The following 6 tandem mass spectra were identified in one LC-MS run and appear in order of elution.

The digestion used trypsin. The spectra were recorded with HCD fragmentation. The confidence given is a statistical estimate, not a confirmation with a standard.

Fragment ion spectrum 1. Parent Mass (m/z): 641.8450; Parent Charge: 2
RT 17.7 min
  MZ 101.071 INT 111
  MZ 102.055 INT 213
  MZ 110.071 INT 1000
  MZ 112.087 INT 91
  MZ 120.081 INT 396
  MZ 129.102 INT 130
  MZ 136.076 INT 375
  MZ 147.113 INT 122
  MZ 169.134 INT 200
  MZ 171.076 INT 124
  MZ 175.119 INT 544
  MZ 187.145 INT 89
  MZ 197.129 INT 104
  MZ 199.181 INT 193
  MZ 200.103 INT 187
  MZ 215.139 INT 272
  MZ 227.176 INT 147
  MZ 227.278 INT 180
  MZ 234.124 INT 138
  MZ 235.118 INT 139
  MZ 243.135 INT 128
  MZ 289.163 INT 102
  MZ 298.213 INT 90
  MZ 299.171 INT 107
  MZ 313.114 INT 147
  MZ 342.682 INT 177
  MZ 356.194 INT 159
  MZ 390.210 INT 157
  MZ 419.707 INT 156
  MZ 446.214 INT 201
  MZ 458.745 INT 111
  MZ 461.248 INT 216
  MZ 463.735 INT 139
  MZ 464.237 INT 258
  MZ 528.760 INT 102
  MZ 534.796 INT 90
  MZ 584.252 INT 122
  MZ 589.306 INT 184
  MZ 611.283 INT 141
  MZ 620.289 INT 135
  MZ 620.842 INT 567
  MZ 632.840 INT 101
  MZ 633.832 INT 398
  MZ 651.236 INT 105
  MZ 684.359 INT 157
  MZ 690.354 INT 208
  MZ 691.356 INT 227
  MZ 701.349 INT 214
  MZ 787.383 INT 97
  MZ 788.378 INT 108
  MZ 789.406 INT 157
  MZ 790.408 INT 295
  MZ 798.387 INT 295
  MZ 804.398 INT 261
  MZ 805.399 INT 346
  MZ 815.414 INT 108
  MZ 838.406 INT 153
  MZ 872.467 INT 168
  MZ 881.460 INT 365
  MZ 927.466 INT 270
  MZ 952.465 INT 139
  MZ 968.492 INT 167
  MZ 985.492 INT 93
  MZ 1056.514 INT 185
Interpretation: IIAFHNAFHGR
Confidence: firm, 99%
Formula: C60H87N19O13
Fragment matches: 175.12 [y1], 701.35 [y6], 838.41 [y7], 419.71 [y7++], 1056.51 [y9], 528.76 [y9++], 227.18 [b2], 298.21 [b3], 199.18 [a2], 632.84 [p-H2O++], 110.07 [imm(H)], 112.09 [imm(R-NH3)], 120.08 [imm(F)]

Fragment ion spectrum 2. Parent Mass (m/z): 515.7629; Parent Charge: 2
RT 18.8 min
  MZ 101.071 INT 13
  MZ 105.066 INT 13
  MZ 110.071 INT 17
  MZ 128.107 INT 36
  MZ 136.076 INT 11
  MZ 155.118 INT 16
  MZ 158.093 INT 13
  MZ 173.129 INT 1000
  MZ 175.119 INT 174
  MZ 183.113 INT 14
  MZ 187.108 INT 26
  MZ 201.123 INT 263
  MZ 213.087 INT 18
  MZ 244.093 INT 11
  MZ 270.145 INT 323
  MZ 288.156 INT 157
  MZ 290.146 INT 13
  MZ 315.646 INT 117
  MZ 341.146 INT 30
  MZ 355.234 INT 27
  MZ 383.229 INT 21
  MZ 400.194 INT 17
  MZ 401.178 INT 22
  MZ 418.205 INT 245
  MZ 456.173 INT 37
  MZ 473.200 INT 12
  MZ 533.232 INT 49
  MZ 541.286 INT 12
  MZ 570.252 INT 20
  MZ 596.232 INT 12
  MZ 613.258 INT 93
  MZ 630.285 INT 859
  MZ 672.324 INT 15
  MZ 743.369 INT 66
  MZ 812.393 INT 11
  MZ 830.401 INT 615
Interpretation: SISIPDQDR
Confidence: firm, 99%
Formula: C42H71N13O17
Fragment matches: 175.12 [y1], 290.15 [y2], 418.21 [y3], 533.23 [y4], 630.29 [y5], 315.65 [y5++], 743.37 [y6], 830.40 [y7], 201.12 [b2], 288.16 [b3], 158.09 [y1-NH3], 400.19 [y3-H2O], 401.18 [y3-NH3], 613.26 [y5-NH3], 812.39 [y7-H2O], 183.11 [b2-H2O], 270.15 [b3-H2O], 383.23 [b4-H2O], 173.13 [a2], 213.09 [int. PD], 244.09 [int. DQ], 341.15 [int. PDQ], 456.17 [int. PDQD], 101.07 [imm(Q)]

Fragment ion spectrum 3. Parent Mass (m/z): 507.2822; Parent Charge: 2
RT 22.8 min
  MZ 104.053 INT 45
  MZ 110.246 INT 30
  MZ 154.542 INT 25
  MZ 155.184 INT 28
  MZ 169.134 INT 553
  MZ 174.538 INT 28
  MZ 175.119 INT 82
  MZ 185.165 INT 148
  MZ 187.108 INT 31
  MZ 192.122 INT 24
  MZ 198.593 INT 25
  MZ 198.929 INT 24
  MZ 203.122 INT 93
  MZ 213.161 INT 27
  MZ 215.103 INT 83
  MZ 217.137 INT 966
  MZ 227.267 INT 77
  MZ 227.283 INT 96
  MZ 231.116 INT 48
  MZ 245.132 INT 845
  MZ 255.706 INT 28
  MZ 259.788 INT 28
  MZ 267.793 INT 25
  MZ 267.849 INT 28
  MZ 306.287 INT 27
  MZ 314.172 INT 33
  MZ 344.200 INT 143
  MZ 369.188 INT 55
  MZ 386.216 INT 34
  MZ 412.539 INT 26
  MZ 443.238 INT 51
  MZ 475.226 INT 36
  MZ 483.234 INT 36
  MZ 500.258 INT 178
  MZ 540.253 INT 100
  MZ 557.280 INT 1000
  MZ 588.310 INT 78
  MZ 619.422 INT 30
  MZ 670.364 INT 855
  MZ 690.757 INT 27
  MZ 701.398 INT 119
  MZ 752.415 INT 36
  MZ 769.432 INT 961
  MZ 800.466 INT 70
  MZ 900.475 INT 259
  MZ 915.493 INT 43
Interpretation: IMVLGGGPNR
Confidence: firm, 99%
Formula: C43H76N14O12S
Fragment matches: 175.12 [y1], 386.22 [y3], 443.24 [y4], 500.26 [y5], 557.28 [y6], 670.36 [y7], 769.43 [y8], 900.48 [y9], 245.13 [b2], 344.20 [b3], 369.19 [y3-NH3], 483.23 [y5-NH3], 540.25 [y6-NH3], 217.14 [a2], 185.17 [int. VL-CO], 203.12 [int. MV-CO], 213.16 [int. VL], 231.12 [int. MV], 104.05 [imm(M)]

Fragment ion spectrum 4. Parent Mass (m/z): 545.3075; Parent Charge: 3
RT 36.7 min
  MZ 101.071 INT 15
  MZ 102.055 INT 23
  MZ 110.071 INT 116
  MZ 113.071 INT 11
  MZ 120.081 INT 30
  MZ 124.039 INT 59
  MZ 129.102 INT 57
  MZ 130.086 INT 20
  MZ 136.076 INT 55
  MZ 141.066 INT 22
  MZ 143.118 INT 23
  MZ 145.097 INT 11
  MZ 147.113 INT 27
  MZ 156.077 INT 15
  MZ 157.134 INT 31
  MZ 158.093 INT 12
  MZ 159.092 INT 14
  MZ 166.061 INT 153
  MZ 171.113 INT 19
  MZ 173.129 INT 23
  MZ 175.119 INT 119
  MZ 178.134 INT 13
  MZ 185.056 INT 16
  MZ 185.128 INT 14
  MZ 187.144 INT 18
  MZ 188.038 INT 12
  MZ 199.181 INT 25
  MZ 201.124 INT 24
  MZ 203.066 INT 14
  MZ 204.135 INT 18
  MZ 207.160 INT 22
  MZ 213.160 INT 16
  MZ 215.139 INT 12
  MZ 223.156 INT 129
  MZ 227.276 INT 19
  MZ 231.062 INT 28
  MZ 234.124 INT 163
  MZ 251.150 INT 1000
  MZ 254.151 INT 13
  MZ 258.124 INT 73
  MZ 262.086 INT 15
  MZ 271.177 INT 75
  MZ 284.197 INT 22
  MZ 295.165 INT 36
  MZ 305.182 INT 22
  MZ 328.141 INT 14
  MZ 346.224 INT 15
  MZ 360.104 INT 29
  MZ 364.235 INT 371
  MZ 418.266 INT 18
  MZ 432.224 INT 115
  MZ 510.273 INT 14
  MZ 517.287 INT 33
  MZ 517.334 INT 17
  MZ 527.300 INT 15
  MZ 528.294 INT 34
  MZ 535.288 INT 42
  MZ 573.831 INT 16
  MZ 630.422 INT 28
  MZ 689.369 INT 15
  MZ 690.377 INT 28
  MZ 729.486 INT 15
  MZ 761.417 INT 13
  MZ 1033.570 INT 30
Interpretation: GM[+15.9949]GLLIGAELKPQYK
Confidence: good, 90%
Formula: C74H124N18O21S
Fragment matches: 147.11 [y1], 535.29 [y4], 1033.57 [y9], 517.29 [y9++], 573.83 [y10++], 262.09 [b3], 129.10 [y1-H2O], 130.09 [y1-NH3], 141.07 [b2-CH4SO], 101.07 [imm(Q)], 102.06 [imm(E)], 136.08 [imm(Y)]

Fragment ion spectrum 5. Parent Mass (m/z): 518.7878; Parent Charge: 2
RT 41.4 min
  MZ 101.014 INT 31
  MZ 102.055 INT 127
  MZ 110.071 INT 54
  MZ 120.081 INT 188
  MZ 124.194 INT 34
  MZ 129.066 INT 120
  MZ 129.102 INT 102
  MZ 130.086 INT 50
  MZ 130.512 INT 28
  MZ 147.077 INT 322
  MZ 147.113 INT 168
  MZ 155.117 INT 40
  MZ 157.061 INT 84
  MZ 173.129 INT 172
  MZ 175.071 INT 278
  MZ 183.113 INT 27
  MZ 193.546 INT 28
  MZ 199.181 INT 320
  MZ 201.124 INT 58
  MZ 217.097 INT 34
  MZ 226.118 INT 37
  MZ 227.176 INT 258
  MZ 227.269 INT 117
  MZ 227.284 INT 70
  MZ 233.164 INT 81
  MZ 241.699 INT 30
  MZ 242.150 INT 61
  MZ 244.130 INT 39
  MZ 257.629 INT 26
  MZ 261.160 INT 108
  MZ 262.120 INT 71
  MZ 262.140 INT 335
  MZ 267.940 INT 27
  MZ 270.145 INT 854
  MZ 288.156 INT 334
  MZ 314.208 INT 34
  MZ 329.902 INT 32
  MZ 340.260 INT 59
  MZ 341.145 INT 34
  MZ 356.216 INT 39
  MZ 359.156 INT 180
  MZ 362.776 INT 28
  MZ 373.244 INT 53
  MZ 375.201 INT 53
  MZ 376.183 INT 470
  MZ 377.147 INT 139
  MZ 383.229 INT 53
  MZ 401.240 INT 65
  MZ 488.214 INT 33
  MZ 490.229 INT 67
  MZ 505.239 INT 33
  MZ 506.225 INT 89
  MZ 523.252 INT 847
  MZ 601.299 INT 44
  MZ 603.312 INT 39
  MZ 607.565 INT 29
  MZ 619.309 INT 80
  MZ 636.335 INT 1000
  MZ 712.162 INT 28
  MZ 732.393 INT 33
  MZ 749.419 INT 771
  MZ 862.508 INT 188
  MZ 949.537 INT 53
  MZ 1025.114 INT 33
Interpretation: SSLLLFNDK
Confidence: firm, 99%
Formula: C47H77N11O15
Fragment matches: 147.11 [y1], 262.14 [y2], 376.18 [y3], 523.25 [y4], 636.34 [y5], 749.42 [y6], 862.51 [y7], 949.54 [y8], 175.07 [b2], 288.16 [b3], 401.24 [b4], 129.10 [y1-H2O], 130.09 [y1-NH3], 244.13 [y2-H2O], 359.16 [y3-NH3], 505.24 [y4-H2O], 506.23 [y4-NH3], 619.31 [y5-NH3], 732.39 [y6-NH3], 157.06 [b2-H2O], 270.15 [b3-H2O], 383.23 [b4-H2O], 147.08 [a2], 373.24 [a4], 173.13 [int. SL-CO], 183.11 [int. SL-H2O], 199.18 [int. LL-CO], 201.12 [int. SL], 227.18 [int. LL], 233.16 [int. LF-CO], 261.16 [int. LF], 262.12 [int. FN], 314.21 [int. SLL], 340.26 [int. LLL], 375.20 [int. LFN], 377.15 [int. FND], 490.23 [int. LFND], 120.08 [imm(F)]

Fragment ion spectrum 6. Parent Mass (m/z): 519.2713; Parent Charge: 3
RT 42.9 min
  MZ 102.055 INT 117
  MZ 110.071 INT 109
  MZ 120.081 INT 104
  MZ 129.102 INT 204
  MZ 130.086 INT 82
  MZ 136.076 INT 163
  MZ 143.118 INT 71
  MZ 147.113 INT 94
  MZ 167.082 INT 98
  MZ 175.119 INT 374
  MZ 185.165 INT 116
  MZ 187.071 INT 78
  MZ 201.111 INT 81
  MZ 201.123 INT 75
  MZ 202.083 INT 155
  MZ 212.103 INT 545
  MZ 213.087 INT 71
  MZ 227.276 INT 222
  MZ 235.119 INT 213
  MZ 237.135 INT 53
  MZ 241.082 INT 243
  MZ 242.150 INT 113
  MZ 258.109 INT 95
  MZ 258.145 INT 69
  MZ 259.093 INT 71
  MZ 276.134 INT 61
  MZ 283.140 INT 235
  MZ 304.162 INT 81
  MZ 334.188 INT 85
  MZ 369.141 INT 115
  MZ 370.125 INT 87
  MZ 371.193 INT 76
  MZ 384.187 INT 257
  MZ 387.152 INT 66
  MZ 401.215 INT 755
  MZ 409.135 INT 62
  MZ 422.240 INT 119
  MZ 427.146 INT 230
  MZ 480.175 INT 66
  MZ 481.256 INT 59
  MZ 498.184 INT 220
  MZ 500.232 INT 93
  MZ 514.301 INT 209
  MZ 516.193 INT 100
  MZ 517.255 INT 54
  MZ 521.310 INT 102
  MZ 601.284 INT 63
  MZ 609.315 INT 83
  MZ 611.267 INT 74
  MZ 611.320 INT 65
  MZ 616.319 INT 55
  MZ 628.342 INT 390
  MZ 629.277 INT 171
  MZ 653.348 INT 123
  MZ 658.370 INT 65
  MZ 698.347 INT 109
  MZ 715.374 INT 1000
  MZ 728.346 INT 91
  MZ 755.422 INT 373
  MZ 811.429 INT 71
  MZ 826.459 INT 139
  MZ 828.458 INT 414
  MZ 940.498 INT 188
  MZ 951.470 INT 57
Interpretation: EEEGALVISNLPER
Confidence: firm, 99%
Formula: C66H110N18O25
Fragment matches: 175.12 [y1], 304.16 [y2], 401.22 [y3], 201.11 [y3++], 514.30 [y4], 628.34 [y5], 715.37 [y6], 828.46 [y7], 259.09 [b2], 516.19 [b5], 629.28 [b6], 728.35 [b7], 384.19 [y3-NH3], 611.32 [y5-NH3], 698.35 [y6-NH3], 811.43 [y7-NH3], 241.08 [b2-H2O], 370.13 [b3-H2O], 427.15 [b4-H2O], 498.18 [b5-H2O], 611.27 [b6-H2O], 102.06 [a1], 601.28 [a6], 187.07 [int. EG], 201.12 [int. IS], 202.08 [int. SN], 242.15 [int. GAL], 258.11 [int. EGA], 371.19 [int. EGAL], 387.15 [int. EEGA]